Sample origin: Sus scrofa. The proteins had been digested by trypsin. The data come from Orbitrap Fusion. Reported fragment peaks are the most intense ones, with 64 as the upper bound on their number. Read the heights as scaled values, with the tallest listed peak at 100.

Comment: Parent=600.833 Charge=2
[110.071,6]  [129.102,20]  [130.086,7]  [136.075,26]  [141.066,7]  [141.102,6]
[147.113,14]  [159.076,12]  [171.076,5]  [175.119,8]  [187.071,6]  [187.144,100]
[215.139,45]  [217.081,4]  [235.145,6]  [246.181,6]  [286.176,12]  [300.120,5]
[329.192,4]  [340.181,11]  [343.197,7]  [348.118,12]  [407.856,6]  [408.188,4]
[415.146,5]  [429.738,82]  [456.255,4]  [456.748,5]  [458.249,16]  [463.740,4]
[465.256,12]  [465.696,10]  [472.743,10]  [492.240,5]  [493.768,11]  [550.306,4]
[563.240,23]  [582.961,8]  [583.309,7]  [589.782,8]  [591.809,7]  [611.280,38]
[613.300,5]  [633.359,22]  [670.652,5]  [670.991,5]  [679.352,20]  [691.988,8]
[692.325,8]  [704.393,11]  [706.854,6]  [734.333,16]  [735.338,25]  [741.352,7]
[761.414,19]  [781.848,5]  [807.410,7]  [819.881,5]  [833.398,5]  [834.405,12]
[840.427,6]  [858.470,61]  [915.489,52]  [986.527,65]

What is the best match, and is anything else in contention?
TLAGPGASSNVVK (99%)

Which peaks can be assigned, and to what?
y1: 147.113
y2: 246.181
y6: 633.359
y7: 704.393
y8: 761.414
y9: 858.470
y9²⁺: 429.738
y10: 915.489
y10²⁺: 458.249
y11: 986.527
y11²⁺: 493.768
y12²⁺: 550.306
b2: 215.139
b3: 286.176
b4: 343.197
y1-H2O: 129.102
y1-NH3: 130.086
a2: 187.144
int AS-H2O: 141.066
int AS: 159.076

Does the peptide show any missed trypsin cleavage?
No missed cleavages.

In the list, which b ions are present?
b2, b3 and b4.